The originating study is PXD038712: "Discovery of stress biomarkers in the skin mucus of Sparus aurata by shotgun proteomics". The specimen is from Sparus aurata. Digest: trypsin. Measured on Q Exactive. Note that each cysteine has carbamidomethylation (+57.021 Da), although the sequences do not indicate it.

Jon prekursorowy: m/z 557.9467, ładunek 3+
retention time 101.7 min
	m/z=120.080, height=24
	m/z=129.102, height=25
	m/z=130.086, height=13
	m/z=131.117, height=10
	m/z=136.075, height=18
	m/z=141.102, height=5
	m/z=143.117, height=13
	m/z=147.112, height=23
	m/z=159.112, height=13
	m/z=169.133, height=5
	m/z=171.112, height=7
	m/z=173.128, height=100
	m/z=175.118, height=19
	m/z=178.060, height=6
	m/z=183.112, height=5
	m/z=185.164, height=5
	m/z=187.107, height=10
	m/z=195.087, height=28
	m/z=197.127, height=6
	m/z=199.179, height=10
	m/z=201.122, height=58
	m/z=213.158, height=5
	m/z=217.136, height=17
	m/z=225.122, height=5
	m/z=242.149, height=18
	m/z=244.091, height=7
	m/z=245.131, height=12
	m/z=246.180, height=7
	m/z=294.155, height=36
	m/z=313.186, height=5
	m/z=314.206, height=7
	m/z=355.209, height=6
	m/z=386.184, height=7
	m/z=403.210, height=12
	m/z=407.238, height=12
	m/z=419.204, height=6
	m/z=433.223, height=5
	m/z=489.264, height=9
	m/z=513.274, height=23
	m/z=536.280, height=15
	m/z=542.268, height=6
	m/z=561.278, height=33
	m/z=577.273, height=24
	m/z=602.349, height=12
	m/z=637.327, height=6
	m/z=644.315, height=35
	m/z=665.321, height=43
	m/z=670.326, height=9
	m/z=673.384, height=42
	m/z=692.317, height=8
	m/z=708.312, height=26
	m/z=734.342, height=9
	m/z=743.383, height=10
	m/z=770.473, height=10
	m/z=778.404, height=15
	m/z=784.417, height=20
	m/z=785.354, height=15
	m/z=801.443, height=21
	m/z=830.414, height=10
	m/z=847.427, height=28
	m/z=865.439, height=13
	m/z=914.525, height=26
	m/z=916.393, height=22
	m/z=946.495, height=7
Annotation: 175.118 [y1]; 403.210 [y3]; 561.278 [y5]; 708.312 [y6]; 195.087 [b2]; 294.155 [b3]; 407.238 [b4]; 536.280 [b5]; 665.321 [b6]; 778.404 [b7]; 865.439 [b8]; 433.223 [b8(2+)]; 386.184 [y3-NH3]; 644.315 [y6-CH4SO]; 743.383 [y7-CH4SO]; 830.414 [y8-CH4SO]; 847.427 [b8-H2O]; 946.495 [b9-H2O]; 637.327 [a6]
Rank 1: GHVIEEISVM(ox)GTPMR 95% or GHVIEEISVMGTPM(ox)R 5%
The site of the modification is ambiguous.
Mods: oxidation on M10; Chemical formula: C70H118N20O23S2; Calculated mass: 1670.8120 Da; Backbone bonds with an ion: 11 of 14; Neutral mass: 1670.818 Da; Residues whose order the peaks leave open: G1-H2, G11-T12, P13-M14
Probable second peptide in the scan: SLMDQYFGR/2 at m/z 558.76, with 201.122 [b2]; 542.268 [y4]; 670.326 [y5]; 785.354 [y6]; 916.393 [y7]